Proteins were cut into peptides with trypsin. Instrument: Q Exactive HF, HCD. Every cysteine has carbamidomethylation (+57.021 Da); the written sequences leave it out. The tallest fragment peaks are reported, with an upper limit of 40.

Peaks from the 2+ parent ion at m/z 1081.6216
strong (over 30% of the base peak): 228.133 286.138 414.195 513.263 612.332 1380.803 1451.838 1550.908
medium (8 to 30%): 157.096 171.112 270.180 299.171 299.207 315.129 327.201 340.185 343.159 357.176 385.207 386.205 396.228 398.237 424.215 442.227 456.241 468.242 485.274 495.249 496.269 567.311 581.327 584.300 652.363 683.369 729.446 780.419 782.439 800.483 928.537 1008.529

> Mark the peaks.
729.446 (y7); 800.483 (y8 +A); 928.537 (y9 +Q); 1380.803 (y13); 1451.838 (y14 +A); 1550.908 (y15 +V); 157.096 (b2 +VG); 228.133 (b3 +A); 327.201 (b4 +V); 442.227 (b5 +D); 513.263 (b6 +A); 612.332 (b7 +V); 782.439 (b9 +VA); 1008.529 (b11 +PE); 424.215 (b5-H2O); 495.249 (b6-H2O); 299.207 (a4); 171.112 (int. AV); 270.180 (int. AVV); 286.138 (int. AVD); 340.185 (int. PEL); 343.159 (int. GAVD); 357.176 (int. AVDA); 385.207 (int. VDAV); 581.327 (int. PELLQ); 652.363 (int. PELLQA)

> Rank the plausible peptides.
VGAVDAVVAPELLQAGALDLIK
Reliability: 99%
Not ruled out: none found

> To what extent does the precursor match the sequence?
Taking 1081.6252 as the calculated m/z, the error equals -3.3 ppm.

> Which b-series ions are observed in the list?
b2, b3, b4, b5, b6, b7, b9 and b11.